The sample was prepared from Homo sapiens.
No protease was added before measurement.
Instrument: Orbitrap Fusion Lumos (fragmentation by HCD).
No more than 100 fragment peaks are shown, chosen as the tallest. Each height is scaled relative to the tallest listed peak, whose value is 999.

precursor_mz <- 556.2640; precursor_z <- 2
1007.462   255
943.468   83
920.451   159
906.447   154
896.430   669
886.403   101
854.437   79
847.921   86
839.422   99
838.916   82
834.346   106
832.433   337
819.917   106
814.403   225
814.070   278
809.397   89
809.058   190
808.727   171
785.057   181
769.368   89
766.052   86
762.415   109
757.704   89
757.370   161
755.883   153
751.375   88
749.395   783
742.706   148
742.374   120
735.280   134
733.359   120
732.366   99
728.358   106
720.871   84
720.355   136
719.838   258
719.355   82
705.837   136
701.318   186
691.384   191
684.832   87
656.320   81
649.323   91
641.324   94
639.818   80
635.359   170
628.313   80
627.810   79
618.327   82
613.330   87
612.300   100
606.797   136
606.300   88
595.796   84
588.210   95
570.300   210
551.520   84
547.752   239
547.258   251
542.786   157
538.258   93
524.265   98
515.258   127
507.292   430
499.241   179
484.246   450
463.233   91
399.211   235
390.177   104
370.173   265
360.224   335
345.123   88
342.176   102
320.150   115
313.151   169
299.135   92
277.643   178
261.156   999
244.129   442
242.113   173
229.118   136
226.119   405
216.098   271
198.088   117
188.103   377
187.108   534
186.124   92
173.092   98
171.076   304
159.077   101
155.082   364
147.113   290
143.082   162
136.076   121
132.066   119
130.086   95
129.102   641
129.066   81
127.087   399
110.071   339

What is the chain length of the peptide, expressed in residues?
Length: 9 residues.

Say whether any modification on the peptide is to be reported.
Yes. Modification list: oxidation on M3.

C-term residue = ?
Lysine (K).

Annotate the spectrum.
129.10 y1-H2O
130.09 y1-NH3
147.11 y1
188.10 a2
198.09 b2-H2O
216.10 b2
244.13 y2-NH3
261.16 y2
299.14 b3-CH4SO
345.12 b3-H2O
360.22 y3
390.18 NQF internal
499.24 y8++
507.29 y4
524.27 p-CH4SO++
547.26 p-H2O++
547.75 p-NH3++
588.21 b5-NH3
618.33 y5-NH3
732.37 y6-NH3
735.28 b6-NH3
749.40 y6
832.43 y7-CH4SO
834.35 b7-NH3
896.43 y7

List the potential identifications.
NTM(ox)NQFVNK
Match confidence: secure, 99%
Also possible: none found

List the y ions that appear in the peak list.
y1, y2, y3, y4, y6, y7 and y8.